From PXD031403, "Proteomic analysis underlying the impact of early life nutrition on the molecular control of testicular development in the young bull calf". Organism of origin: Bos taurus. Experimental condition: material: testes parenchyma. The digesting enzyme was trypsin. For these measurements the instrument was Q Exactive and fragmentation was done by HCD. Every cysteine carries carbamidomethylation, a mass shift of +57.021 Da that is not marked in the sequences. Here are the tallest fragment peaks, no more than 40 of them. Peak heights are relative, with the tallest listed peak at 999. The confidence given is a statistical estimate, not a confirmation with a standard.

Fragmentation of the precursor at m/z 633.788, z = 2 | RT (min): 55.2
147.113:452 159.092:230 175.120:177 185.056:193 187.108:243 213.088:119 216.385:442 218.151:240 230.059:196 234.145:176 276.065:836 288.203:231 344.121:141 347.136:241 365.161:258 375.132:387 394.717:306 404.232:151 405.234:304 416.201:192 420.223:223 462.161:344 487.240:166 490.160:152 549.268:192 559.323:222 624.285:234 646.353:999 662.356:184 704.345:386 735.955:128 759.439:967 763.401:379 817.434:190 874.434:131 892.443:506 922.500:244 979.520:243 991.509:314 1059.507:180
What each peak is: 147.113: y1 +K; 234.145: y2 +S; 420.223: y3 +W; 549.268: y4 +E; 662.356: y5 +L; 763.401: y6 +T; 892.443: y7 +E; 991.509: y8 +V; 276.065: b2 +CD; 375.132: b3 +V; 874.434: y7-H2O; 347.136: a3; 159.092: W immonium
Best match: CDVETLEWSK
Confidence: 99%
Mods: only the fixed ones
Formula: C54H83N13O20S
Intensity explained: 36%
Bond coverage: 8 of 9
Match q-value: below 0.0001
Protein's organism: Bos taurus
Observed mass: 1265.561 Da
Order not shown by the fragments: C1-D2
Further peaks fit a co-eluting peptide: DGNGYISAAELR/2 at m/z 633.31, with 175.120: y1; 288.203: y2; 344.121: b4; 559.323: y5; 646.353: y6; 759.439: y7; 922.500: y8; 979.520: y9